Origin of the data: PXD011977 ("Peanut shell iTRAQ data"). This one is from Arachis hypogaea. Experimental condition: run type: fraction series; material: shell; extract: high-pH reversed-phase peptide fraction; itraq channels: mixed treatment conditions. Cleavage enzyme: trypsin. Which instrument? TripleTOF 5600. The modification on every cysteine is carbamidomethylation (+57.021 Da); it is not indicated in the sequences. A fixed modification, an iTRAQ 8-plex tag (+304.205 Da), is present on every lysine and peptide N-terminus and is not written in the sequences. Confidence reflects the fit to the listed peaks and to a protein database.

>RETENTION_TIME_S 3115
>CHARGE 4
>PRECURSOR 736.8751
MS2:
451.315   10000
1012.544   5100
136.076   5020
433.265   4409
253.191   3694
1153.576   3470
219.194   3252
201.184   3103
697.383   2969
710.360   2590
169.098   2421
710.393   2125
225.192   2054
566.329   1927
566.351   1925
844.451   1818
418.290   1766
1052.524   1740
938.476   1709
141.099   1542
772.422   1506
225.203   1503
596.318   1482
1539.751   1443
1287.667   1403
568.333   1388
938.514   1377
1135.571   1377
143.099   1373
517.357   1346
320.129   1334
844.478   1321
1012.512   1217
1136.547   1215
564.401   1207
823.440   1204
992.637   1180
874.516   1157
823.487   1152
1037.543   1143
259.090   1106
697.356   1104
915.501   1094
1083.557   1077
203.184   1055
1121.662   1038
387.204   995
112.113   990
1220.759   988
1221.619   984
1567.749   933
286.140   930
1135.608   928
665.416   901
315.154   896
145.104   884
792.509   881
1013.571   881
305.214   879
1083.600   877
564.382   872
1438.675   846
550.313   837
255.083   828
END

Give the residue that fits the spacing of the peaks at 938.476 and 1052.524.
Measured gap 114.048 versus residue mass 114.043: a match to asparagine (N).

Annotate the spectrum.
136.076 immonium Y, 169.098 AP internal, 286.140 IDG internal, 305.214 intact tag, 387.204 APAF internal, 433.265 b1, 451.315 y1, 566.351 y2, 568.333 a2, 697.383 y3, 844.451 y4, 915.501 y5, 938.476 b5, 1012.544 y6, 1052.524 b6, 1083.600 y7, 1135.571 b7-H2O, 1136.547 b7-NH3, 1153.576 b7, 1567.749 b11-H2O

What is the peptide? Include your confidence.
1. QYNLDNTIDGFYIAPAFMDK (99%)

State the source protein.
Ribulose bisphosphate carboxylase/oxygenase activase, chloroplastic (Ahy_B02g060813, A0A445AJL0), residues 113 to 132; number of other genes with the same peptide: 1.

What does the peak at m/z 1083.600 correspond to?
m/z 1083.600: y7, the last 7 residues (APAFMDK), charge 1+.

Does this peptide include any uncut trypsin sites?
None.